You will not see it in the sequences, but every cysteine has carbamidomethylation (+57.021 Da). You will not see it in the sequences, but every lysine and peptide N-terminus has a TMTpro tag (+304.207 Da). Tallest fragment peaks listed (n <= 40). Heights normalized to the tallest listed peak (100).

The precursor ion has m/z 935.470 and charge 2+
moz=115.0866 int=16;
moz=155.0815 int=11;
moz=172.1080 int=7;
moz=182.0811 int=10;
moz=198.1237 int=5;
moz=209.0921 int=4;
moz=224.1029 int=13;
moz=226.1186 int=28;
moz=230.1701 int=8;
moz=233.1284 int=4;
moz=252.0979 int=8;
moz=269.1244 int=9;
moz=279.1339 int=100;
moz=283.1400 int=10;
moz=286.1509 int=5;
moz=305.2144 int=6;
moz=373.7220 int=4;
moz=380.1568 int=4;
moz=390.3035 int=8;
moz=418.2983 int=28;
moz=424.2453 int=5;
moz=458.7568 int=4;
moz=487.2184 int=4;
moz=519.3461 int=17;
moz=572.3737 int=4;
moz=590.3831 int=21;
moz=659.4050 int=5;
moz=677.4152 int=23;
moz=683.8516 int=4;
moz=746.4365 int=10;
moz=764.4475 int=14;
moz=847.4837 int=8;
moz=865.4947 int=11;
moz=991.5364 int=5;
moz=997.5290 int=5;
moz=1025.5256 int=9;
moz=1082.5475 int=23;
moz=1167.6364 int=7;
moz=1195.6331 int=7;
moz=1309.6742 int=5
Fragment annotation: 182.08: y1 +Y, 279.13: y2 +P, 418.30: b1 +L, 519.35: b2 +T, 590.38: b3 +A, 677.42: b4 +S, 764.45: b5 +S, 865.49: b6 +T, 1025.53: b7 +C, 1082.55: b8 +G, 1195.63: b9 +L, 1309.67: b10 +N, 487.22: y4-NH3, 572.37: b3-H2O, 659.41: b4-H2O, 746.44: b5-H2O, 847.48: b6-H2O, 390.30: a1, 997.53: a7, 1167.64: a9, 155.08: int GP, 198.12: int PQ-CO, 226.12: int PQ, 269.12: int NGP, 283.14: int GPQ, 305.21: intact tag
Plausible peptides:
#1 LTASSTCGLNGPQPY, probability 99%
Formula: C74[13C]7H129N19[15N]2O27S; Cleavages seen: 12 of 14; Species: Homo sapiens; Measured neutral mass: 1868.925 Da; Peptide ends: one end was not made by the enzyme

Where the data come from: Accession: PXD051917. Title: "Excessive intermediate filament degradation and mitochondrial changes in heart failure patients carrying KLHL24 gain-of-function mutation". The sample was sourced from Homo sapiens. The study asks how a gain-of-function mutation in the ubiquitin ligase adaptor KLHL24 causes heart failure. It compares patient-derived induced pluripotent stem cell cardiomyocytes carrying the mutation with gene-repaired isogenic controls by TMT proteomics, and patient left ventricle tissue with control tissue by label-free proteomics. Proteins were cut into peptides with trypsin. Instrument: Orbitrap Exploris 480 (fragmentation by HCD).